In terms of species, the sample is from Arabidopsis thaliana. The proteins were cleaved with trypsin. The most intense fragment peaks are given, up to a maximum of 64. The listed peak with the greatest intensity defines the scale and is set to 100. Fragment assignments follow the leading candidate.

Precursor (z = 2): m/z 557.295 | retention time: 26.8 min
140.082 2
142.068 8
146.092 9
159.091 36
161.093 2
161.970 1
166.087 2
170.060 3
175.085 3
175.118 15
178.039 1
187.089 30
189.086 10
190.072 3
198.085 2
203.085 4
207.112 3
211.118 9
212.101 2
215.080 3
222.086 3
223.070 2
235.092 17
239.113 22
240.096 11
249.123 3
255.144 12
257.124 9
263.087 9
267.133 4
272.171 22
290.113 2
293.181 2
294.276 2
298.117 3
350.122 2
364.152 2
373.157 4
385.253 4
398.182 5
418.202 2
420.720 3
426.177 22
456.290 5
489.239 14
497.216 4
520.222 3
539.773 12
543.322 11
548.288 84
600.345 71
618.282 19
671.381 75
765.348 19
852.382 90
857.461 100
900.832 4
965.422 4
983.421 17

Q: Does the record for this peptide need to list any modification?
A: None.

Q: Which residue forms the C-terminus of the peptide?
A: That is arginine (R).

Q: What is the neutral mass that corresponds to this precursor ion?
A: Using (m/z − 1.00728) × 2, the mass is 1112.575 Da.

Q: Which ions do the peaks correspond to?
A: 159.09 -> W immonium, 175.12 -> y1, 239.11 -> b2-18, 240.10 -> b2-17, 255.14 -> y2-17, 257.12 -> b2, 272.17 -> y2, 385.25 -> y3, 420.72 -> y8-17(2+), 426.18 -> b3-17, 456.29 -> y4, 497.22 -> b4-17, 543.32 -> y5, 548.29 -> parent-18(2+), 600.35 -> y6, 671.38 -> y7, 857.46 -> y8

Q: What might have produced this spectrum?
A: QQWAGSAIPR, probability 99%
Likely interfering peptide: MMSFEAQDR [z=2] - 263.09 -> b2, 350.12 -> b3, 418.20 -> y3, 489.24 -> y4, 618.28 -> y5, 765.35 -> y6, 852.38 -> y7, 983.42 -> y8